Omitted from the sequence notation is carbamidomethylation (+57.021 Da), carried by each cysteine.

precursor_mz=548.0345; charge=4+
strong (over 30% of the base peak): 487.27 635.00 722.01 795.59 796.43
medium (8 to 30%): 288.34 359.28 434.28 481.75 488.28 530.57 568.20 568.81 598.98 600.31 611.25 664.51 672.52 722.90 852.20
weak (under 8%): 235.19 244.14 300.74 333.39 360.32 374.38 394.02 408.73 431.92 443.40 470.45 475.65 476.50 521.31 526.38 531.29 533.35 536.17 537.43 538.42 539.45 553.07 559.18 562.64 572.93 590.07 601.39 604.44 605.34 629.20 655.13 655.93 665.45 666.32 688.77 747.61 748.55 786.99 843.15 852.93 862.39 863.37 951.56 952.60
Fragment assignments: 795.59 b13 2+, 487.27 y4, 722.01 b12 2+, 635.00 b16 3+, 359.28 y3, 598.98 b10 2+, 568.20 b5, 488.28 y4 isotope, 600.31 y5, 664.51 b11 2+, 481.75 b12 3+, 852.20 b14 2+, 530.57 b13 3+, 672.52 b17 3+, 288.34 y2, 862.39 y7, 360.32 y3 isotope, 951.56 b16 2+, 601.39 y5 isotope, 863.37 y7 isotope
Sequences that fit:
- NVKPEHYLNTMDFLQAIR (prob. 0.99)
Modified residues: none
Formula: C98H153N27O28S
Calculated mass: 2188.1099 Da
Mass error: -0.5 ppm
Bonds covered: 9 of 17
Precursor neutral mass: 2188.109 Da
Order taken from the database: N1-E5, H6-T10

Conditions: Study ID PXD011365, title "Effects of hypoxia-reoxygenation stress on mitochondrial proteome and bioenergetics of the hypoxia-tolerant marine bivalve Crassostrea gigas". The sample comes from Magallana gigas. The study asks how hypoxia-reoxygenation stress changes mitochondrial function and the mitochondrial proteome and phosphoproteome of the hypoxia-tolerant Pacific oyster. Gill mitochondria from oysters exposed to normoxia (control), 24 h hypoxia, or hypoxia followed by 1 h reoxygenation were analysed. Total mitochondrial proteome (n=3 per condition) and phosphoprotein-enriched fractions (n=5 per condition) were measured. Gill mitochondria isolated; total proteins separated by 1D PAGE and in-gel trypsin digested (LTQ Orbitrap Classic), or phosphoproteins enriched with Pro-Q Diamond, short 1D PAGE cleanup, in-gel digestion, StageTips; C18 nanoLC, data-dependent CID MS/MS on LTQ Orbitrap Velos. Sample details: material: gill mitochondria; extract: phosphoprotein-enriched mitochondrial proteins. Enzymatic digestion was performed using trypsin. MS2 fragmentation method: CID. Fragments were measured at unit resolution, so match them within 0.5 m/z.